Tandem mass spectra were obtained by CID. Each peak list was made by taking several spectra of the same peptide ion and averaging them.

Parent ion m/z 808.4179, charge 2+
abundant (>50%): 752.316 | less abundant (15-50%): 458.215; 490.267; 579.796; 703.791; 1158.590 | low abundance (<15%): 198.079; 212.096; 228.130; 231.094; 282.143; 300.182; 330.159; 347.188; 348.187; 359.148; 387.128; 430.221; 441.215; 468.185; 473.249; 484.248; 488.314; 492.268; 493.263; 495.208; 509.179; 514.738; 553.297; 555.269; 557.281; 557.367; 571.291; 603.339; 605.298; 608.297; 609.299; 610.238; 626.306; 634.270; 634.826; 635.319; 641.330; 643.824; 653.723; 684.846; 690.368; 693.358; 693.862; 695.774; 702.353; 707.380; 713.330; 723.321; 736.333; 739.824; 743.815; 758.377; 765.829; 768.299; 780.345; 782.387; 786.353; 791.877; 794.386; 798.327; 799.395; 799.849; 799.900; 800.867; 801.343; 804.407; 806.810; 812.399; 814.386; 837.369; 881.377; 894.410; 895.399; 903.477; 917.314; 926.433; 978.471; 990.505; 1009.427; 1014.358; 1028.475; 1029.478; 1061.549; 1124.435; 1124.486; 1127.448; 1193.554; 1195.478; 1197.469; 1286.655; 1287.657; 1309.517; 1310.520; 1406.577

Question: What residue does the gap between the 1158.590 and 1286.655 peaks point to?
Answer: A residue mass of 128.059, that of glutamine (Q), matches the observed gap of 128.065.

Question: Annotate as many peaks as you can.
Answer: y11+ 1158.59, y11++ 579.80, b4+ 458.22, y12++ 643.82, y7+ 804.41, y12-NH3++ 635.32, b3+ 330.16, b2+ 231.09, y9+ 990.51, y8+ 903.48, y12-H2O++ 634.83, y13-NH3++ 684.85, y10+ 1061.55, precursor-NH3++ 799.90, y13++ isotope 693.86, b8+ 812.40, y13++ 693.36, y6+ 690.37, y11-NH3++ 571.29, b8-H2O+ 794.39, b6+ 626.31, precursor-H2O++ 799.40, a4+ 430.22, b7+ 713.33, y4+ 488.31, y5+ 603.34, b6-H2O+ 608.30, y12+ isotope 1287.66, y12+ 1286.66, b5+ 555.27, b9+ 926.43

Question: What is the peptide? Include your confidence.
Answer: TEVQPASVNSDLLSR, confident

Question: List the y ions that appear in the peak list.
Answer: y4, y5, y6, y7, y8, y9, y10, y11, y12 and y13.

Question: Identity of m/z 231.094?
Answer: The peak at m/z 231.094 comes from b2+, that is, the first 2 residues (TE), charge 1+.